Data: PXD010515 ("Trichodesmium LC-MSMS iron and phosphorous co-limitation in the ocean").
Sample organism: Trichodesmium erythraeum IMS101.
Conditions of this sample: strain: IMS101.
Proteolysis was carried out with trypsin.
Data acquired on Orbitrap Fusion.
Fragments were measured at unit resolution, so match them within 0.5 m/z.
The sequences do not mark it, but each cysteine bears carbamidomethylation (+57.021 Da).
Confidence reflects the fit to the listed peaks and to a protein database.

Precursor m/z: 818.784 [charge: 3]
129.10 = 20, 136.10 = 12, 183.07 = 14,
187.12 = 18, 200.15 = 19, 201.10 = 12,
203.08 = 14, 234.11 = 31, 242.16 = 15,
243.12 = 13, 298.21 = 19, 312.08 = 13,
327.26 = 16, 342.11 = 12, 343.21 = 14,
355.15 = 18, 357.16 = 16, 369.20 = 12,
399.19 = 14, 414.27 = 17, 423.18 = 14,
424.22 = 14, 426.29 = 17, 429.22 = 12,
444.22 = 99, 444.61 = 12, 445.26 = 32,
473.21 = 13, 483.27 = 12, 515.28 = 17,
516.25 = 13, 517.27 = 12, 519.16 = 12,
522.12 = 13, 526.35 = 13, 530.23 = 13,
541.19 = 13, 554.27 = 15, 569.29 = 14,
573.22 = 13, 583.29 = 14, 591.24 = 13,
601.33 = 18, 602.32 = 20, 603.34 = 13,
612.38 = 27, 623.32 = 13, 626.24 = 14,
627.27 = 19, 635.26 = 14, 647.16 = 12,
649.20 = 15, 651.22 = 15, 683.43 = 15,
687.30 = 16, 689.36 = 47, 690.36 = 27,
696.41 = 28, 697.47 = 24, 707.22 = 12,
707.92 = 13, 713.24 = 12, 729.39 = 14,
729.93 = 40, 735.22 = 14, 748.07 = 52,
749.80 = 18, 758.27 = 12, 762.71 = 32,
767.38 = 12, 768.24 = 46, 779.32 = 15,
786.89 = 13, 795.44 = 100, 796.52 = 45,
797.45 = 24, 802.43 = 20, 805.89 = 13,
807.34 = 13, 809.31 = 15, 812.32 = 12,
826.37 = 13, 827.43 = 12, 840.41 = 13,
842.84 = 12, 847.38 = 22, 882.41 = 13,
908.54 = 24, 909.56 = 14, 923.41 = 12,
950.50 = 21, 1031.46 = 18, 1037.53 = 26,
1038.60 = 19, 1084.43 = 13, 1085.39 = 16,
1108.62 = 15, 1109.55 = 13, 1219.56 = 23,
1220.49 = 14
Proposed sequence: KAQLLAAVIEAQGMNNLSSAPLSK - near certain
Modifications: none | Elemental formula: C106H184N30O34S | Calculated monoisotopic mass: 2453.3312 Da | Explained intensity: 33% | Cleavages seen: 13 of 23 | Organism: Trichodesmium erythraeum | Residues the ladder does not order: K1-A2, Q3-L5, Q12-N16, P21-L22, S23-K24
Interpreted peaks: 795.44 b8, 444.22 y4, 689.36 y7, 796.52 b8 13C, 234.11 y2, 696.41 b7, 690.36 y7 13C, 1037.53 b10, 908.54 b9, 602.32 y6, 129.10 y1-H2O, 802.43 y8, 200.15 b2, 1038.60 b10 13C, 426.29 y4-H2O, 515.28 y5, 1108.62 b11, 554.27 b5, 909.56 b9 13C, 183.07 b2-NH3, 526.35 a5